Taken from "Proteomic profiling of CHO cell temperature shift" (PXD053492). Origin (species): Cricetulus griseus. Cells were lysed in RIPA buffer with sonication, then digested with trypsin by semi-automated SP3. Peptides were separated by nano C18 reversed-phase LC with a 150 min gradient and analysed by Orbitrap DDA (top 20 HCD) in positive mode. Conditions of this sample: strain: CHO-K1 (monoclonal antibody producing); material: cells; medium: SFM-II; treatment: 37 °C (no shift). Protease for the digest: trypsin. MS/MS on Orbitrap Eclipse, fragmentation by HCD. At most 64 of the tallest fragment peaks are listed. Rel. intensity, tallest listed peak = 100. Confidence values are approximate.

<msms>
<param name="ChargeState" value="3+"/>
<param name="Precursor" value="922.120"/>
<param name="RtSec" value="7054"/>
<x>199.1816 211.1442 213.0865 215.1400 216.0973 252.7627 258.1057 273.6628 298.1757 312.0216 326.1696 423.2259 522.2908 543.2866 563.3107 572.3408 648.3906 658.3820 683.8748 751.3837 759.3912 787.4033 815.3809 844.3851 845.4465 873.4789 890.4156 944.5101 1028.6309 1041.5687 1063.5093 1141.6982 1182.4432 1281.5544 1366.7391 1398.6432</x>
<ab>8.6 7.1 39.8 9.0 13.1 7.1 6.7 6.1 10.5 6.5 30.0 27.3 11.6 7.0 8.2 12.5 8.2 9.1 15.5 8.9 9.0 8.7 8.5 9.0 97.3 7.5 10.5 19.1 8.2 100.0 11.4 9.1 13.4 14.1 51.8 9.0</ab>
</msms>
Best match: SQFFEQGSSDSVVPDLPVPTLNASSR
Confidence in the match: 60%
Competing matches: nothing close
Measured neutral mass: 2763.338 Da
Fragment ions: 211.1442 internal LP; 213.0865 internal PD; 215.1400 internal TL; 216.0973 b2; 298.1757 internal VPT; 326.1696 internal PDL; 423.2259 y8^2+; 522.2908 internal PDLPV; 683.8748 y13^2+; 845.4465 y8; 944.5101 y9; 1041.5687 y10; 1281.5544 b12-H2O; 1366.7391 y13; 1398.6432 b13